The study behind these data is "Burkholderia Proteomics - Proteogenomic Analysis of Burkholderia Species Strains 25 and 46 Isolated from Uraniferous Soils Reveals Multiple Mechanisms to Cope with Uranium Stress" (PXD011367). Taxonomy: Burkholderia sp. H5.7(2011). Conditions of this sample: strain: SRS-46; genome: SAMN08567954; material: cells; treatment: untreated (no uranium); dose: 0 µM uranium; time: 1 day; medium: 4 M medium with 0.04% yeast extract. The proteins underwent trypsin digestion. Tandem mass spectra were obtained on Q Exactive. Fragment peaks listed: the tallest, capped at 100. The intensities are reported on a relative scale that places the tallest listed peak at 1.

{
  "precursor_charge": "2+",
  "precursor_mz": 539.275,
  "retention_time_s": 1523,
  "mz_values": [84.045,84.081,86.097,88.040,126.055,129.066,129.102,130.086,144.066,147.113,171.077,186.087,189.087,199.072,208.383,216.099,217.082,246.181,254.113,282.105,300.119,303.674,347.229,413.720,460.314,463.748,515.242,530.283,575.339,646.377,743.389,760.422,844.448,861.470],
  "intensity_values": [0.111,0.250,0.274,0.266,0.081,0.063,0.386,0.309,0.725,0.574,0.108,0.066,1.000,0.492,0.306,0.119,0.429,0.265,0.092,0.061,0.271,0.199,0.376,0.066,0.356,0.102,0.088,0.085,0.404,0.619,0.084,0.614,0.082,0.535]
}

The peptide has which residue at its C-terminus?
K, lysine.

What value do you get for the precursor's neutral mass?
In daltons, 1076.535, from (m/z − 1.00728) × 2.

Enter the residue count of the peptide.
Peptide length = 10 residues.

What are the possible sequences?
DTTNADLTVK
Conf.: 0.99
Also possible: none close

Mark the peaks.
147.113: y1+
246.181: y2+
347.229: y3+
460.314: y4+
575.339: y5+
646.377: y6+
760.422: y7+
861.470: y8+
217.082: b2+
129.102: y1-H2O+
130.086: y1-NH3+
743.389: y7-NH3+
844.448: y8-NH3+
199.072: b2-H2O+
300.119: b3-H2O+
88.040: a1+
189.087: a2+
186.087: internal NA
216.099: internal TN
84.081: imm(K-NH3)
86.097: imm(L/I)

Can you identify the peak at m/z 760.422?
The ion observed at m/z 760.422 is y7+. It represents the last 7 residues (NADLTVK), charge 1+.